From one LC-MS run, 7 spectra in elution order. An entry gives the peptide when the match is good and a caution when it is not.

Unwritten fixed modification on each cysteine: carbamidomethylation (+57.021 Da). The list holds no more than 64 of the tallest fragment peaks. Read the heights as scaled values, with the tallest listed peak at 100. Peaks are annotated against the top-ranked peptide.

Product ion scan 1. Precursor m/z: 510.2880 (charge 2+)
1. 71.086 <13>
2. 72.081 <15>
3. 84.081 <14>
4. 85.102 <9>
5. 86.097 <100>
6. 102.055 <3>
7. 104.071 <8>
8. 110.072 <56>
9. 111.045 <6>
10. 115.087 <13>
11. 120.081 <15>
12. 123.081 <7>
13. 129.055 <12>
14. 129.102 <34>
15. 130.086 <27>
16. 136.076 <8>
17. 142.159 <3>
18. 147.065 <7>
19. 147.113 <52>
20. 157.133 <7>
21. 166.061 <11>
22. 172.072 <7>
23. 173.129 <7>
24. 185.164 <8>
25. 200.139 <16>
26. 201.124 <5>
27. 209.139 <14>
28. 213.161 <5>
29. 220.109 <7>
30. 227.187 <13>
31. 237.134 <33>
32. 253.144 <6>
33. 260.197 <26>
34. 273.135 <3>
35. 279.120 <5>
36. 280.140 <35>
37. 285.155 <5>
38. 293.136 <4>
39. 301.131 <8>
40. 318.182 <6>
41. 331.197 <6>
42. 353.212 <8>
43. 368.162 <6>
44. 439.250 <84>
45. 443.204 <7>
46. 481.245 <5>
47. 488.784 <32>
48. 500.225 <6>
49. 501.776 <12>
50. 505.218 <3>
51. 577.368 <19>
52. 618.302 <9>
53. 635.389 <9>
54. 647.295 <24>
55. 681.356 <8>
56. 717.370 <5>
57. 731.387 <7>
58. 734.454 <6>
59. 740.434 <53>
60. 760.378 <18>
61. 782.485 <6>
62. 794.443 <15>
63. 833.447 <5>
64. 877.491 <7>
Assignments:
* 147.113 = y1 +K
* 260.197 = y2 +L
* 577.368 = y5 +GFI
* 740.434 = y6 +Y
* 877.491 = y7 +H
* 439.250 = y7^2+
* 280.140 = b2 +[Carbamyl]-VH
* 443.204 = b3 +Y
* 500.225 = b4 +G
* 647.295 = b5 +F
* 760.378 = b6 +I
* 129.102 = y1-H2O
* 130.086 = y1-NH3
* 115.087 = a1
* 501.776 = parent-NH3^2+
* 273.135 = int HY-CO
* 301.131 = int HY
* 318.182 = int GFI
* 368.162 = int YGF
* 481.245 = int YGFI
* 505.218 = int HYGF
* 72.081 = immonium V
* 84.081 = immonium K-NH3
* 86.097 = immonium L/I
* 110.072 = immonium H
* 120.081 = immonium F
* 136.076 = immonium Y
ID: [Carbamyl]-VHYGFILK
Match probability: 99%
Other contenders: none
Theoretical neutral mass: 1018.5600 Da | Neutral mass: 1018.561 Da | Residues the ladder does not order: none

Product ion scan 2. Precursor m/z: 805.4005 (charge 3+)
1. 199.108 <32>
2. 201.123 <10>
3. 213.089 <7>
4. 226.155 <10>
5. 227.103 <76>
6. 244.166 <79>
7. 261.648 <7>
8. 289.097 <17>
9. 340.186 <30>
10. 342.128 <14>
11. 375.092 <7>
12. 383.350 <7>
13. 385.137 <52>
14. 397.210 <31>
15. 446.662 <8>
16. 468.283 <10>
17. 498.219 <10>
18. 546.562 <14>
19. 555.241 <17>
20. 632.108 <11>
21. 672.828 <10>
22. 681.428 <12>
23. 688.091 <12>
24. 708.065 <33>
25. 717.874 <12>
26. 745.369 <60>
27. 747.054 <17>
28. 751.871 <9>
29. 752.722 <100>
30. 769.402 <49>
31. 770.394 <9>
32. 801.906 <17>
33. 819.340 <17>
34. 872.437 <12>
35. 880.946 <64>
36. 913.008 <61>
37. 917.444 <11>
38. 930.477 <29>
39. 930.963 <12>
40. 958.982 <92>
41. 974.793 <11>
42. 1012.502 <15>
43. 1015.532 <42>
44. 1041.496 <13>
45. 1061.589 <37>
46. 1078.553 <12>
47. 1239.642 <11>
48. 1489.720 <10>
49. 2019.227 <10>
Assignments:
* 244.166 = y2 +PK
* 681.428 = y7
* 1489.720 = y14
* 745.369 = y14^2+
* 801.906 = y15^2+ +L
* 880.946 = y17^2+ +GT
* 930.477 = y18^2+ +V
* 958.982 = y19^2+ +G
* 1015.532 = y20^2+ +L
* 752.722 = y22^3+ +PE
* 385.137 = b3 +[Carbamyl]-DPE
* 498.219 = b4 +L
* 555.241 = b5 +G
* 226.155 = y2-H2O
* 872.437 = y17-NH3^2+
* 340.186 = int PEL
* 397.210 = int PELG
ID: [Carbamyl]-DPELGVGTLPEHDSQDAGPIVPK
Match probability: 90%
Other contenders: none
Theoretical neutral mass: 2413.1761 Da | Neutral mass: 2413.180 Da | Residues the ladder does not order: P2-E3, G7-T8, P10-D16, A17-V21, P22-K23

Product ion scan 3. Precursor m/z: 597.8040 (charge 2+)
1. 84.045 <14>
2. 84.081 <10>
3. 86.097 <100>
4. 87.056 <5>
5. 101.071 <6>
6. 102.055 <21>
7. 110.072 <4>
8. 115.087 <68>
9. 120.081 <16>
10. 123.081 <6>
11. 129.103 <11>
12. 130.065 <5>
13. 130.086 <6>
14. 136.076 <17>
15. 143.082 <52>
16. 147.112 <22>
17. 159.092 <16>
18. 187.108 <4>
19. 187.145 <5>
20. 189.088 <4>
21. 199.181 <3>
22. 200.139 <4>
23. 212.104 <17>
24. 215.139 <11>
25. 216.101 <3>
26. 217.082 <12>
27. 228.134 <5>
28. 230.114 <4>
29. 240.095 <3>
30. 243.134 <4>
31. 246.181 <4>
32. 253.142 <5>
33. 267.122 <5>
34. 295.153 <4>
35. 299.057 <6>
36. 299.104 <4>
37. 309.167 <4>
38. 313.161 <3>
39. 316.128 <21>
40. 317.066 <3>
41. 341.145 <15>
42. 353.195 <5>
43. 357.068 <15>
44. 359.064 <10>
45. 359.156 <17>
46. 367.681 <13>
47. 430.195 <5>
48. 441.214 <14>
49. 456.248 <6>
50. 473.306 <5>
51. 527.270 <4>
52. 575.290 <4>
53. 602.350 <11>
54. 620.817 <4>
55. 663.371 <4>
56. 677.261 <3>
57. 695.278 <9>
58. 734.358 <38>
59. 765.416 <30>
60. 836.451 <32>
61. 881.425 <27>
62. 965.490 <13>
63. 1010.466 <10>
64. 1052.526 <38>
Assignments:
* 147.112 = y1 +K
* 246.181 = y2 +V
* 473.306 = y4 +NL
* 602.350 = y5 +E
* 765.416 = y6 +Y
* 836.451 = y7 +A
* 965.490 = y8 +E
* 1052.526 = y9 +S
* 143.082 = b1 +[Carbamyl]-V
* 230.114 = b2 +S
* 359.156 = b3 +E
* 430.195 = b4 +A
* 129.103 = y1-H2O
* 130.086 = y1-NH3
* 212.104 = b2-H2O
* 341.145 = b3-H2O
* 115.087 = a1
* 189.088 = int SE-CO
* 200.139 = int NL-CO
* 217.082 = int SE
* 228.134 = int NL
* 456.248 = int ENLV
* 84.045 = immonium E-H2O
* 84.081 = immonium K-NH3
* 86.097 = immonium L/I
* 87.056 = immonium N
* 102.055 = immonium E
* 136.076 = immonium Y
ID: [Carbamyl]-VSEAYENLVK
Match probability: 99%
Other contenders: none
Theoretical neutral mass: 1193.5928 Da | Neutral mass: 1193.593 Da | Residues the ladder does not order: N7-L8

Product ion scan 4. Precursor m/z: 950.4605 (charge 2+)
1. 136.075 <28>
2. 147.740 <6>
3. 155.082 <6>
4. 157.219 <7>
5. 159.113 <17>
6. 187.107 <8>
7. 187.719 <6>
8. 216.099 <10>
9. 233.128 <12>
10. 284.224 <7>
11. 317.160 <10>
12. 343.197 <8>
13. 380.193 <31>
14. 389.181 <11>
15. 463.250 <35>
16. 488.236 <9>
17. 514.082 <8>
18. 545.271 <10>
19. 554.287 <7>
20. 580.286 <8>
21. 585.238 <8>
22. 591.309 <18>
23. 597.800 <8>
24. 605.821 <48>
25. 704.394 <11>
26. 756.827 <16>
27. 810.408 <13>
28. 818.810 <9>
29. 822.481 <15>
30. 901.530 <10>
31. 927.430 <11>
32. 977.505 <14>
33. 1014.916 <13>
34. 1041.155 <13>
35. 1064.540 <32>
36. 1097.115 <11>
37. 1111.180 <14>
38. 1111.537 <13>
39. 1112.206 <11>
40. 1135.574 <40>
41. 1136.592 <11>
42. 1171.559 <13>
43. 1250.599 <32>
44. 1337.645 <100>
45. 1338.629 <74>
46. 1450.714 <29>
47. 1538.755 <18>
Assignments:
* 463.250 = y5
* 591.309 = y6 +Q
* 704.394 = y7 +L
* 977.505 = y9 +CL
* 1064.540 = y10 +S
* 1135.574 = y11 +A
* 1250.599 = y12 +D
* 1337.645 = y13 +S
* 1450.714 = y14 +I
* 216.099 = b3 +AGS
* 545.271 = b6-H2O
ID: AGSFSISDASCLLQGTSAK
Match probability: 99%
Other contenders: none
Theoretical neutral mass: 1898.9044 Da | Neutral mass: 1898.906 Da | Residues the ladder does not order: A1-S3, F4-S5, C11-L12, G15-K19

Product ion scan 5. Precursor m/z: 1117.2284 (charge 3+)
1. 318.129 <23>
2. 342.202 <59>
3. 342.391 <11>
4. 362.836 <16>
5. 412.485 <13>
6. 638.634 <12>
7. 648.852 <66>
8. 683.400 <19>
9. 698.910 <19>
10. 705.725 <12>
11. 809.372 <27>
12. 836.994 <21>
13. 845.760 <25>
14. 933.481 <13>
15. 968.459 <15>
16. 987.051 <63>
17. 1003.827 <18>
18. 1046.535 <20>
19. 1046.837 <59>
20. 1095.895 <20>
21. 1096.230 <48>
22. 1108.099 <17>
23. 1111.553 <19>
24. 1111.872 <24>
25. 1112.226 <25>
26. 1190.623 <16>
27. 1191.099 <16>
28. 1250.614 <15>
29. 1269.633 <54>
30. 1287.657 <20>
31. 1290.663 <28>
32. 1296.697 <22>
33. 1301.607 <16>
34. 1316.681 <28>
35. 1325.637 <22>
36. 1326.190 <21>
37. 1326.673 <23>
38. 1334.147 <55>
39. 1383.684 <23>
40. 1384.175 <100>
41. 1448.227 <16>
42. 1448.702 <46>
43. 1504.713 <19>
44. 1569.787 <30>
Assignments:
* 698.910 = y12^2+
* 987.051 = y17^2+
* 1269.633 = y21^2+
* 1334.147 = y22^2+ +E
* 1383.684 = y23^2+ +V
* 1504.713 = y25^2+ +LE
* 342.202 = b3 +LVE
* 683.400 = b6 +LEV
* 1325.637 = y22-NH3^2+
* 1095.895 = parent-CH4SO^3+
* 1111.553 = parent-NH3^3+
* 1096.230 = parent-CH4SO^3+ isotope
ID: LVELEVECM[Oxidation]EEPNHLDVDLETRIPVINK
Match probability: 60%
Other contenders: none
Neutral mass: 3348.663 Da

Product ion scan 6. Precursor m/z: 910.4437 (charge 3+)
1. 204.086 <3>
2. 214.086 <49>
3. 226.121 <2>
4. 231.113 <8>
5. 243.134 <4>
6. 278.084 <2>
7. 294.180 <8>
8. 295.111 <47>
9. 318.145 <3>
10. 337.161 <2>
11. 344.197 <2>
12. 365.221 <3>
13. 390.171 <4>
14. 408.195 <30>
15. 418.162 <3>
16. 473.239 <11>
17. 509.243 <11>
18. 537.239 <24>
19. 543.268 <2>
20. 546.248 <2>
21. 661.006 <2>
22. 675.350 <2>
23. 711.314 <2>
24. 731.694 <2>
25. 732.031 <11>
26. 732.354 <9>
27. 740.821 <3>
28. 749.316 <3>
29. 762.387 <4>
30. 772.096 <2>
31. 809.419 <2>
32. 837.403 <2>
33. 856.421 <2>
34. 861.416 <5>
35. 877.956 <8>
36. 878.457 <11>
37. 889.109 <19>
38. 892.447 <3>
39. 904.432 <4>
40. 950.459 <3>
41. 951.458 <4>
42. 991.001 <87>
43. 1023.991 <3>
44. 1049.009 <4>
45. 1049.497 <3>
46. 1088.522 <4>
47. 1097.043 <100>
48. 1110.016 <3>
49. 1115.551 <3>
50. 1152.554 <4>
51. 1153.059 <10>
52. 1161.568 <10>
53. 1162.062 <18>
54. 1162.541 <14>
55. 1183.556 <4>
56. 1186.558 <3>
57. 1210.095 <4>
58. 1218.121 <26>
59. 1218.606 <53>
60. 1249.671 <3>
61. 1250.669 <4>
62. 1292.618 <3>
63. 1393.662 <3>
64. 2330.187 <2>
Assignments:
* 294.180 = y2 +FK
* 365.221 = y3 +A
* 675.350 = y5 +YF
* 762.387 = y6 +S
* 1249.671 = y10
* 809.419 = y13^2+ +RPD
* 877.956 = y14^2+ +H
* 991.001 = y16^2+ +PE
* 1097.043 = y18^2+ +PD
* 1161.568 = y19^2+ +E
* 1218.121 = y20^2+ +L
* 861.416 = y21^3+ +M[Oxidation]
* 295.111 = b2 +FM[Oxidation]
* 408.195 = b3 +L
* 537.239 = b4 +E
* 749.316 = b6 +PD
* 740.821 = b12^2+
* 1088.522 = y18-NH3^2+
* 1152.554 = y19-H2O^2+
* 1153.059 = y19-NH3^2+
* 231.113 = b2-CH4SO
* 344.197 = b3-CH4SO
* 473.239 = b4-CH4SO
* 509.243 = a4
* 889.109 = parent-CH4SO^3+
* 904.432 = parent-H2O^3+
* 243.134 = int LE
* 390.171 = int M[Oxidation]LE
* 878.457 = y14^2+ isotope
* 1162.062 = y19^2+ isotope
* 1250.669 = y10 isotope
ID: FM[Oxidation]LEPDPEHRPDIFQVSYFAFK
Match probability: 99%
Other contenders: none
Theoretical neutral mass: 2728.2996 Da | Neutral mass: 2728.309 Da | Residues the ladder does not order: P5-D6, P7-E8, R10-D12, I13-V16, Y18-F19, F21-K22

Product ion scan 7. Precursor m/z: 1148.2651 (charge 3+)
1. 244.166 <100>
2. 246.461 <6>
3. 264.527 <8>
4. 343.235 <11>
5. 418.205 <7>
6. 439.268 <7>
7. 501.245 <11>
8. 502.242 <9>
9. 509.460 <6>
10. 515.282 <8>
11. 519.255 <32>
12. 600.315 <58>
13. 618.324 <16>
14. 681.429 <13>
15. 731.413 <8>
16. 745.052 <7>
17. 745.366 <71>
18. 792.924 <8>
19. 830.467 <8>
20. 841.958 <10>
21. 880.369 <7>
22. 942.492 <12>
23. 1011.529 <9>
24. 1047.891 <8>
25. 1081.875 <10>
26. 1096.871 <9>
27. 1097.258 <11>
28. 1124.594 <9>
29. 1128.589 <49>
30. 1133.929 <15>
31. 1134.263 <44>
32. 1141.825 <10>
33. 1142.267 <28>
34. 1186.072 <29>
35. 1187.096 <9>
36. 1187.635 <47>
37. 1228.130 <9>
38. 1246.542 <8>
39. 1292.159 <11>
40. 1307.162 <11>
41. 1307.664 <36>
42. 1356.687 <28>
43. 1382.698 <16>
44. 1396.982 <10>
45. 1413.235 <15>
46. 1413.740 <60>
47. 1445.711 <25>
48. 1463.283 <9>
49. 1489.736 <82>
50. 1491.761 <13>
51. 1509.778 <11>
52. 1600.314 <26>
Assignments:
* 244.166 = y2 +PK
* 343.235 = y3 +V
* 681.429 = y7
* 1011.529 = y10 +SQD
* 1489.736 = y14
* 745.366 = y14^2+
* 1128.589 = y22^2+
* 1186.072 = y23^2+ +D
* 1307.162 = y25^2+ +NK
* 1356.687 = y26^2+ +V
* 1413.235 = y27^2+ +I
* 418.205 = b3 +[Carbamyl]-LFN
* 519.255 = b4 +T
* 618.324 = b5 +V
* 731.413 = b6 +I
* 830.467 = b7 +V
* 1187.635 = b10 +NKD
* 1413.740 = b12 +PE
* 841.958 = b15^2+ +LGV
* 1445.711 = b27^2+
* 1600.314 = b30^2+ +PIV
* 501.245 = b4-H2O
* 600.315 = b5-H2O
* 1509.778 = b13-NH3
* 1142.267 = parent-H2O^3+
ID: [Carbamyl]-LFNTVIVNKDPELGVGTLPEHDSQDAGPIVPK
Match probability: 90%
Other contenders: none
Theoretical neutral mass: 3441.7780 Da | Neutral mass: 3441.773 Da | Residues the ladder does not order: L1-N3, N8-K9, P11-E12, L13-V15, G16-L18, P19-D22, S23-D25, A26-G27, P28-I29, P31-K32

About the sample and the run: Sample from Homo sapiens. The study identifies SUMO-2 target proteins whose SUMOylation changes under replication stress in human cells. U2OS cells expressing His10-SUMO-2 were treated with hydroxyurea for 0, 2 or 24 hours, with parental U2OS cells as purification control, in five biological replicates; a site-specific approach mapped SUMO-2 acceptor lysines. Experimental condition: strain: U2OS; extract: His10-SUMO-2 conjugate purification (denaturing). The protein sample was treated with trypsin for digestion. Method used for fragmentation: HCD.